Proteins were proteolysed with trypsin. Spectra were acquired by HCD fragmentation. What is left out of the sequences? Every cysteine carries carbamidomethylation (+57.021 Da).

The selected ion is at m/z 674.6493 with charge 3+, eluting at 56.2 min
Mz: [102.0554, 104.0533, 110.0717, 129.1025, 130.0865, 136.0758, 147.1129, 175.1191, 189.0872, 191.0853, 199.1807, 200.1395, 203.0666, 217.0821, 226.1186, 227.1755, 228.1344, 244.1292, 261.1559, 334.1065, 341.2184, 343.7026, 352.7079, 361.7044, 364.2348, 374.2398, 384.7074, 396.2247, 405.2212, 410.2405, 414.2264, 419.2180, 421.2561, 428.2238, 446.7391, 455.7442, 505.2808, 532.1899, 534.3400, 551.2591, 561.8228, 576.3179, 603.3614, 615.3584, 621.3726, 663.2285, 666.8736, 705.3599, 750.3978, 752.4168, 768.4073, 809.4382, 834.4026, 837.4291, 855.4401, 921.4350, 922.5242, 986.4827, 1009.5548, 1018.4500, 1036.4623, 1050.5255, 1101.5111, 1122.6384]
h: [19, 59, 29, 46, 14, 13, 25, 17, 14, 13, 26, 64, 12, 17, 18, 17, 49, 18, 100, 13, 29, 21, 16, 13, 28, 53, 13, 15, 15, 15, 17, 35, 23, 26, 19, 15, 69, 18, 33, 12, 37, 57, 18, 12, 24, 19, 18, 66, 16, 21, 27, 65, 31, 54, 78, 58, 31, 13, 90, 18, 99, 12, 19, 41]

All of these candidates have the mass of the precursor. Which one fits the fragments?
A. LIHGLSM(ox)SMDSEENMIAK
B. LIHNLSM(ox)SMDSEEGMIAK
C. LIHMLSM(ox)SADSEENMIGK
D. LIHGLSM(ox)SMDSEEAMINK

Answer D: LIHGLSM(ox)SMDSEEAMINK. Matched fragment ions of the b and y series: 18 for A, 3 for B, 3 for C and 21 for D.

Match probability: 99%
Peak annotations: 102.0554 immonium E, 104.0533 immonium M, 110.0717 immonium H, 129.1025 y(1)-H2O, 130.0865 y(1)-NH3, 147.1129 y(1), 189.0872 SE-CO internal, 199.1807 a(2), 203.0666 DS internal, 217.0821 SE internal, 227.1755 b(2), 244.1292 y(2)-NH3, 261.1559 y(2), 334.1065 SMD internal, 364.2348 b(3), 374.2398 y(3), 384.7074 b(7)(2+), 419.2180 b(8)-H2O(2+), 421.2561 b(4), 428.2238 b(8)(2+), 505.2808 y(4), 534.3400 b(5), 551.2591 b(10)(2+), 576.3179 y(5), 603.3614 b(6)-H2O, 621.3726 b(6), 705.3599 y(6), 750.3978 b(7)-H2O, 768.4073 b(7), 834.4026 y(7), 837.4291 b(8)-H2O, 855.4401 b(8), 921.4350 y(8), 986.4827 b(9), 1018.4500 y(9)-H2O, 1036.4623 y(9), 1101.5111 b(10)
Probable co-eluting peptide: NLLSLGHNNIVR (2+), giving 175.1191 y(1), 228.1344 b(2), 341.2184 b(3), 615.3584 y(5), 752.4168 y(6), 809.4382 y(7), 922.5242 y(8), 1009.5548 y(9), 1122.6384 y(10)